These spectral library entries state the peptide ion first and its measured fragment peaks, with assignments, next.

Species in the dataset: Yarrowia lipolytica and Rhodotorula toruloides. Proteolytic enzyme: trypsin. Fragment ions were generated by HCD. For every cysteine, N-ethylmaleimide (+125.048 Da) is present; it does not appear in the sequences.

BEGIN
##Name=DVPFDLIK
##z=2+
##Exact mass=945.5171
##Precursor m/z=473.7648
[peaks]
1. 110.07 Th, 1
2. 120.08 Th, 1 = imm. F
3. 127.09 Th, 2
4. 129.10 Th, 2 = y1-18
5. 130.09 Th, 2 = y1-17
6. 142.09 Th, 3
7. 147.11 Th, 6 = y1
8. 169.10 Th, 2
9. 178.32 Th, 2
10. 185.16 Th, 1
11. 187.11 Th, 69 = a2
12. 187.12 Th, 1
13. 215.10 Th, 10 = b2
14. 217.13 Th, 8 = PF-28 internal
15. 245.13 Th, 6 = PF internal
16. 260.20 Th, 1 = y2
17. 360.15 Th, 20 = PFD internal
18. 366.72 Th, 100 = y6(2+)
19. 373.28 Th, 3 = y3
20. 376.19 Th, 1 = FDL internal
21. 445.24 Th, 5
22. 488.31 Th, 5 = y4
23. 558.33 Th, 3
24. 586.32 Th, 7 = PFDLI internal
25. 607.32 Th, 2
26. 635.37 Th, 12 = y5
27. 699.31 Th, 1
28. 732.43 Th, 71 = y6
29. 732.55 Th, 1
END
Probability: 99%

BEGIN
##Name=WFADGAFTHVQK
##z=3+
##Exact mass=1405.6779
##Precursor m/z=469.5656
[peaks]
1. 110.07 Th, 9 = imm. H
2. 120.08 Th, 78 = imm. F
3. 129.10 Th, 19 = y1-18
4. 130.06 Th, 23
5. 130.09 Th, 12 = y1-17
6. 132.08 Th, 26
7. 136.08 Th, 3
8. 141.07 Th, 8
9. 144.08 Th, 5
10. 147.11 Th, 28 = y1
11. 157.10 Th, 5
12. 159.08 Th, 7 = AD-28 internal
13. 159.09 Th, 100 = imm. W
14. 160.08 Th, 7
15. 170.06 Th, 91
16. 173.06 Th, 7 = DG internal
17. 178.31 Th, 4
18. 187.07 Th, 10 = AD internal
19. 187.09 Th, 8
20. 191.12 Th, 30 = FA-28 internal
21. 205.10 Th, 6
22. 219.11 Th, 16 = FA internal
23. 228.13 Th, 4 = VQ internal
24. 232.11 Th, 4
25. 234.13 Th, 30
26. 237.13 Th, 5 = HV internal
27. 239.11 Th, 4 = TH internal
28. 240.13 Th, 4
29. 244.09 Th, 23 = ADG internal
30. 244.11 Th, 5
31. 256.15 Th, 8 = y4(2+)
32. 257.16 Th, 9 = y2-18
33. 258.14 Th, 14 = y2-17
34. 261.14 Th, 14
35. 269.12 Th, 10
36. 275.17 Th, 18 = y2
37. 287.13 Th, 6
38. 289.13 Th, 73
39. 306.16 Th, 55 = a2
40. 306.68 Th, 9 = y5(2+)
41. 315.13 Th, 8 = ADGA internal
42. 317.13 Th, 24
43. 334.15 Th, 15 = b2
44. 338.18 Th, 8 = THV internal
45. 360.17 Th, 12
46. 374.24 Th, 20 = y3
47. 380.21 Th, 27 = y6(2+)
48. 386.18 Th, 8 = FTH internal
49. 388.17 Th, 8
50. 391.16 Th, 6
51. 405.19 Th, 6 = b3
52. 415.73 Th, 10 = y7(2+)
53. 434.20 Th, 4
54. 435.23 Th, 4 = y8-18(2+)
55. 444.24 Th, 52 = y8(2+)
56. 454.56 Th, 21
57. 457.89 Th, 11
58. 462.20 Th, 5
59. 463.89 Th, 75 = precursor-17(3+)
60. 466.24 Th, 5 = THVQ internal
61. 475.20 Th, 6
62. 485.25 Th, 8 = FTHV internal
63. 492.75 Th, 8 = y9-18(2+)
64. 497.76 Th, 4
65. 501.75 Th, 53 = y9(2+)
66. 502.26 Th, 4
67. 503.19 Th, 9
68. 508.71 Th, 4
69. 511.30 Th, 29 = y4
70. 528.27 Th, 14 = y10-18(2+)
71. 537.27 Th, 71 = y10(2+)
72. 560.21 Th, 22
73. 578.24 Th, 5
74. 588.29 Th, 7
75. 594.34 Th, 4 = y5-18
76. 595.31 Th, 4
77. 601.80 Th, 5 = y11-18(2+)
78. 603.26 Th, 4
79. 610.81 Th, 41 = y11(2+)
80. 612.34 Th, 56 = y5
81. 613.31 Th, 13
82. 629.26 Th, 6
83. 630.80 Th, 4
84. 631.25 Th, 12
85. 700.31 Th, 5
86. 703.39 Th, 4
87. 728.33 Th, 10
88. 741.38 Th, 10
89. 742.37 Th, 6
90. 759.41 Th, 64 = y6
91. 799.37 Th, 7
92. 830.45 Th, 15 = y7
93. 856.39 Th, 10
94. 887.47 Th, 42 = y8
95. 927.43 Th, 10
96. 946.44 Th, 4
97. 984.48 Th, 5 = y9-18
98. 1002.49 Th, 55 = y9
99. 1073.53 Th, 12 = y10
100. 1074.50 Th, 7
END
Probability: 99%

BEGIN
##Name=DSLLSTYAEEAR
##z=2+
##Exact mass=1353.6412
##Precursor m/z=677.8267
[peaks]
1. 110.07 Th, 2
2. 111.69 Th, 2
3. 120.08 Th, 6
4. 125.61 Th, 1
5. 136.08 Th, 3 = imm. Y
6. 143.28 Th, 2
7. 173.13 Th, 2
8. 175.12 Th, 7 = y1
9. 177.10 Th, 3
10. 178.32 Th, 8
11. 201.12 Th, 3 = SL internal
12. 203.07 Th, 6 = b2
13. 219.15 Th, 5
14. 227.17 Th, 3
15. 246.16 Th, 6 = y2
16. 264.26 Th, 2
17. 270.14 Th, 3
18. 288.16 Th, 2 = a3
19. 298.14 Th, 51 = b3-18
20. 308.81 Th, 2
21. 315.96 Th, 2
22. 316.15 Th, 25 = b3
23. 375.20 Th, 4 = y3
24. 385.17 Th, 3
25. 429.23 Th, 8 = b4
26. 495.62 Th, 2
27. 504.24 Th, 3 = y4
28. 511.25 Th, 3 = y9-18(2+)
29. 516.27 Th, 3 = b5
30. 575.28 Th, 16 = y5
31. 600.28 Th, 3
32. 738.34 Th, 23 = y6
33. 786.36 Th, 6
34. 839.39 Th, 29 = y7
35. 890.40 Th, 10
36. 893.48 Th, 3
37. 908.40 Th, 4 = y8-18
38. 921.48 Th, 4
39. 926.42 Th, 100 = y8
40. 1003.48 Th, 3
41. 1039.51 Th, 37 = y9
END
Probability: 99%

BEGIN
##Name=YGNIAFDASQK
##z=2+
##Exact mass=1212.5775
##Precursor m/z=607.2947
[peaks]
1. 110.07 Th, 2
2. 129.10 Th, 3 = y1-18
3. 136.06 Th, 2
4. 136.08 Th, 38 = imm. Y
5. 141.10 Th, 1
6. 147.04 Th, 1
7. 147.11 Th, 3 = y1
8. 155.77 Th, 1
9. 169.10 Th, 2
10. 172.07 Th, 2 = GN internal
11. 178.32 Th, 5
12. 181.10 Th, 1
13. 186.12 Th, 1
14. 193.10 Th, 4 = a2
15. 193.82 Th, 1
16. 197.13 Th, 2
17. 200.14 Th, 11 = NI-28 internal
18. 221.09 Th, 14 = b2
19. 228.13 Th, 4 = NI internal
20. 237.12 Th, 1
21. 240.13 Th, 2
22. 257.16 Th, 2 = y2-18
23. 258.14 Th, 2 = y2-17
24. 275.17 Th, 4 = y2
25. 285.15 Th, 2 = GNI internal
26. 299.17 Th, 2 = NIA internal
27. 307.14 Th, 3 = a3
28. 311.17 Th, 1
29. 318.11 Th, 2 = b3-17
30. 334.14 Th, 2 = AFD internal
31. 335.13 Th, 48 = b3
32. 336.13 Th, 2
33. 339.17 Th, 5 = y6-18(2+)
34. 356.19 Th, 2 = GNIA internal
35. 362.20 Th, 8 = y3
36. 403.20 Th, 8
37. 405.18 Th, 2 = AFDA internal
38. 406.17 Th, 2
39. 408.10 Th, 1
40. 415.23 Th, 2 = y4-18
41. 420.22 Th, 20 = a4
42. 426.11 Th, 1
43. 429.21 Th, 2
44. 433.24 Th, 13 = y4
45. 439.25 Th, 1
46. 446.24 Th, 1 = NIAF internal
47. 448.22 Th, 7 = b4
48. 474.23 Th, 7
49. 491.26 Th, 3 = a5
50. 502.23 Th, 5 = b5-17
51. 519.26 Th, 4 = b5
52. 531.23 Th, 2
53. 548.27 Th, 14 = y5
54. 571.82 Th, 2
55. 598.29 Th, 2 = precursor-18(2+)
56. 598.78 Th, 6 = precursor-17(2+)
57. 695.34 Th, 47 = y6
58. 748.37 Th, 2 = y7-18
59. 749.34 Th, 2 = y7-17
60. 766.37 Th, 100 = y7
61. 776.35 Th, 3
62. 845.46 Th, 3
63. 879.45 Th, 19 = y8
64. 889.43 Th, 2
65. 946.52 Th, 5
66. 976.47 Th, 2 = y9-17
67. 993.50 Th, 10 = y9
68. 1033.49 Th, 4 = y10-17
69. 1045.59 Th, 3
70. 1050.52 Th, 18 = y10
71. 1061.48 Th, 3
END
Probability: 99%

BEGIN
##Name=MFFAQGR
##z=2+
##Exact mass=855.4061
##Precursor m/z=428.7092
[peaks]
1. 110.07 Th, 3
2. 112.09 Th, 1 = imm. R-17
3. 115.09 Th, 4
4. 120.08 Th, 43 = imm. F
5. 129.10 Th, 4
6. 130.06 Th, 2
7. 130.09 Th, 2
8. 132.08 Th, 3
9. 136.07 Th, 3
10. 141.06 Th, 2
11. 141.52 Th, 2
12. 143.08 Th, 3
13. 143.12 Th, 3
14. 148.19 Th, 2
15. 148.21 Th, 3
16. 148.22 Th, 6
17. 148.23 Th, 3
18. 157.11 Th, 2 = y1-18
19. 158.09 Th, 2 = y1-17
20. 158.81 Th, 2
21. 171.08 Th, 2
22. 171.11 Th, 2
23. 175.12 Th, 10 = y1
24. 177.10 Th, 2
25. 178.32 Th, 4
26. 183.11 Th, 2
27. 187.11 Th, 2
28. 191.12 Th, 2
29. 197.13 Th, 2
30. 199.18 Th, 14
31. 200.10 Th, 2 = AQ internal
32. 201.12 Th, 5
33. 203.12 Th, 22
34. 206.10 Th, 17
35. 214.12 Th, 2
36. 215.14 Th, 2
37. 219.15 Th, 3
38. 227.18 Th, 6
39. 229.12 Th, 3
40. 232.14 Th, 4 = y2
41. 242.15 Th, 3
42. 244.17 Th, 3
43. 251.12 Th, 87 = a2
44. 251.15 Th, 2
45. 258.11 Th, 3
46. 267.15 Th, 4 = FF-28 internal
47. 279.12 Th, 16 = b2
48. 286.14 Th, 2
49. 295.14 Th, 3 = FF internal
50. 299.14 Th, 3
51. 315.17 Th, 3
52. 329.14 Th, 4
53. 329.18 Th, 4
54. 335.81 Th, 3
55. 345.22 Th, 2
56. 347.20 Th, 5
57. 350.79 Th, 4
58. 353.82 Th, 3
59. 357.17 Th, 3
60. 360.20 Th, 11 = y3
61. 368.19 Th, 4
62. 368.80 Th, 15
63. 368.90 Th, 6
64. 385.22 Th, 16
65. 400.27 Th, 11
66. 431.24 Th, 32 = y4
67. 454.28 Th, 6
68. 462.23 Th, 5
69. 500.28 Th, 9
70. 561.28 Th, 3 = y5-17
71. 577.26 Th, 23
72. 578.31 Th, 100 = y5
73. 579.32 Th, 3
74. 611.31 Th, 3
75. 629.32 Th, 14
76. 708.30 Th, 11
77. 725.37 Th, 43 = y6
78. 742.41 Th, 3
END
Probability: 99%